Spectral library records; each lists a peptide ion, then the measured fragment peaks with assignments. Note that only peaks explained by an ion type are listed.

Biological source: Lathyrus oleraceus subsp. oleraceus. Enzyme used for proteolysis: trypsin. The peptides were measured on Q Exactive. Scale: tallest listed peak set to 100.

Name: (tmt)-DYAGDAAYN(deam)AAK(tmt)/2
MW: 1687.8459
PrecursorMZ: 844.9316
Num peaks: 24
136.076 6 imm(Y)
230.170 100 intact tag
258.109 3 int(DAA)
345.197 49 b1
376.275 35 y1
447.313 13 y2
480.265 19 a2
508.261 20 b2
518.350 32 y3
551.302 5 a3
579.297 12 b3
633.376 12 y4
636.318 6 b4
751.346 63 b5
796.441 6 y5
822.383 14 b6
867.470 3 y6
893.417 15 b7
938.515 10 y7
1053.548 3 y8
1110.566 5 y9
1171.513 20 b9
1181.601 4 y10
1688.848 15 prec
Certainty: confident, 99%

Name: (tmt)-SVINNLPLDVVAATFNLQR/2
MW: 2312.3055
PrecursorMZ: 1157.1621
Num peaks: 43
120.081 8 imm(F)
158.092 6 y1-NH3
175.119 26 y1
183.149 7 int(LP-CO)
211.144 7 int(LP)
228.134 5 int(IN)
229.093 5 int(NN)
230.170 76 intact tag
242.149 4 int(LQ)
244.129 4 int(AAT)
262.119 4 int(FN)
286.151 6 y2-NH3
289.207 23 a1
303.177 4 y2
317.202 90 b1
326.171 51 int(PLD)
342.177 5 int(INN)
363.166 4 int(TFN)
388.276 49 a2
398.260 11 b2-H2O
416.271 92 b2
425.239 19 int(PLDV)
501.360 14 a3
513.279 7 y4-NH3
524.308 6 int(PLDVV)
529.354 47 b3
530.305 6 y4
595.344 5 int(PLDVVA)
615.403 8 a4
643.397 58 b4
729.444 30 a5
740.414 7 b5-NH3
757.440 100 b5
778.424 5 y6
842.527 25 a6
849.459 6 y7
870.525 41 b6
920.494 13 y8
1019.564 8 y9
1118.635 45 y10
1195.689 13 b9
1443.796 69 y13
1556.885 6 y14
Certainty: confident, 99%

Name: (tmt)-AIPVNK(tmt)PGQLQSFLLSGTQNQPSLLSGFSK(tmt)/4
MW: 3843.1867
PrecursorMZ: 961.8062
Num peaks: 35
120.081 21 imm(F)
230.170 81 intact tag
243.109 9 int(QN)
273.212 14 a1
280.165 11 int(PSL-H2O)
283.140 8 int(PGQ)
298.176 11 int(PSL)
301.207 62 b1
376.275 41 y1
386.296 19 a2
414.291 80 b2
463.308 36 y2
610.372 15 y3
667.397 39 y4
754.429 73 y5
867.514 38 y6
980.597 8 y7
1053.718 9 a6
1067.631 13 y8
1081.707 100 b6
1164.683 63 y9
1235.789 8 b8
1335.855 14 a9
1363.845 46 b9
1476.930 34 b10
1604.986 45 b11
1664.027 7 a12
1674.003 40 b12-H2O
1692.021 71 b12
1811.092 25 a13
1821.082 36 b13-H2O
1839.088 91 b13
1952.174 84 b14
2065.260 32 b15
2152.293 10 b16
Certainty: confident, 99%

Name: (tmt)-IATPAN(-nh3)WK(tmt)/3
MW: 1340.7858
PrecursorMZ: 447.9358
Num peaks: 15
159.092 6 imm(W)
230.170 100 intact tag
315.259 21 a1
343.254 37 b1
376.275 60 y1
386.296 5 a2
414.291 49 b2
487.344 15 a3
497.328 24 b3-H2O
515.339 45 b3
562.355 5 y2
659.371 19 y3
683.429 3 b5
730.407 16 y4
827.461 11 y5
Certainty: fairly confident, 90%